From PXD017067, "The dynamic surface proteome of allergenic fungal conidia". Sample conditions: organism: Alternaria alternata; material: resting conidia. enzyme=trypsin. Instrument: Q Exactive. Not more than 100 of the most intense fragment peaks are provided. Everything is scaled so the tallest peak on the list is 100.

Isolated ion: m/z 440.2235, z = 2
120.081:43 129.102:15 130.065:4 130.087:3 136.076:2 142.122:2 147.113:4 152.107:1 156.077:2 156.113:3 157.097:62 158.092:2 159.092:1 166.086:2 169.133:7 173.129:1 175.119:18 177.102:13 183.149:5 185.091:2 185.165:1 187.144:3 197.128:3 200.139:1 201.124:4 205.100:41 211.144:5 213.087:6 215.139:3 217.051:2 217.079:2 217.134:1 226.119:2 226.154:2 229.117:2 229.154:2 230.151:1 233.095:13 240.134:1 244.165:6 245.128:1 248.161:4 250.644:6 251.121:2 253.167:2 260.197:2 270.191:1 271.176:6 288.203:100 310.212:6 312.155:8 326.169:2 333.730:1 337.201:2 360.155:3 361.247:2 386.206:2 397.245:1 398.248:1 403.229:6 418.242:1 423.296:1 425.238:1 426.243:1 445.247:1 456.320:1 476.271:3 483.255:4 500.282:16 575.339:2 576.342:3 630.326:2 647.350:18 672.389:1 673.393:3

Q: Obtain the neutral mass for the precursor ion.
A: 878.432 Da, calculated as (m/z − 1.00728) × 2.

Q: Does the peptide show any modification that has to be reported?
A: No, nothing to report.

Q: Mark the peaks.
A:
175.12 y1+
288.20 y2+
403.23 y3+
500.28 y4+
250.64 y4++
647.35 y5+
233.10 b2+
158.09 y1-NH3+
270.19 y2-H2O+
271.18 y2-NH3+
386.21 y3-NH3+
483.26 y4-NH3+
630.33 y5-NH3+
205.10 a2+
185.09 internal PD-CO
201.12 internal DI-CO
213.09 internal PD
217.13 internal FP-CO
229.12 internal DI
245.13 internal FP
326.17 internal PDI
360.16 internal FPD
120.08 F immonium

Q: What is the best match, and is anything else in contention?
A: TMFPDIR
How sure: 98%

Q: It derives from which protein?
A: Peroxiredoxin-6 (AA0117_g2422, A0A177E5N4, Alternaria alternata), residues 202 to 208.

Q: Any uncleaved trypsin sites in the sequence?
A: Missed cleavages: none.

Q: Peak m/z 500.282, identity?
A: m/z 500.282 corresponds to y4+, i.e. the last 4 residues (PDIR), charge 1+.